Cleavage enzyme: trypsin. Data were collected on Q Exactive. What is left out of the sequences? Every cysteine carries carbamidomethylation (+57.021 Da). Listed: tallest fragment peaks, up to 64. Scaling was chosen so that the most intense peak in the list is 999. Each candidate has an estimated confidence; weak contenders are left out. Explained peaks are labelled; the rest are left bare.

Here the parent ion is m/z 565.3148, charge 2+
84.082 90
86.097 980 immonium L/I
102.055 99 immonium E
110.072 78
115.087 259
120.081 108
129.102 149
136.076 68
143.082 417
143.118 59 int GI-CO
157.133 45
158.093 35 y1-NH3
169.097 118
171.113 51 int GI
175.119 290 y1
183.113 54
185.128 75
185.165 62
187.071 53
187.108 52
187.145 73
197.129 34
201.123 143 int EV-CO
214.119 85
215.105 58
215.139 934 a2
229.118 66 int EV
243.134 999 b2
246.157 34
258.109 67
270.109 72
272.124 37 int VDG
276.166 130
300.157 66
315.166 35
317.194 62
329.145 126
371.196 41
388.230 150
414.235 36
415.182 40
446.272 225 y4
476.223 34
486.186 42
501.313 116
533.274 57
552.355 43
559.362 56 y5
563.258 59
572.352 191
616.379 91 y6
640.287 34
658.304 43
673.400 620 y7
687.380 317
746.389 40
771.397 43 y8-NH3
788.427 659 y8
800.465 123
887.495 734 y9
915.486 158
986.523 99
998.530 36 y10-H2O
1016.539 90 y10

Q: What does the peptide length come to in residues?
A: 11 residues.

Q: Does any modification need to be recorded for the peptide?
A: No, nothing to report.

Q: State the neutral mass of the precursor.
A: The value is 1128.615 Da, the product of (m/z − 1.00728) and 2.

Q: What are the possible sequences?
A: LEVDGGIGTIR [0.99]
Apparently also in the isolation window: AAADLDALAAAR, 2+, precursor 564.80. Ions: b2 143.08, b3 214.12, y2 246.16, y3 317.19, b4 329.15, y4 388.23, y5 501.31, y6 572.35, y7 687.38, y8 800.47, y9 915.49, y10 986.52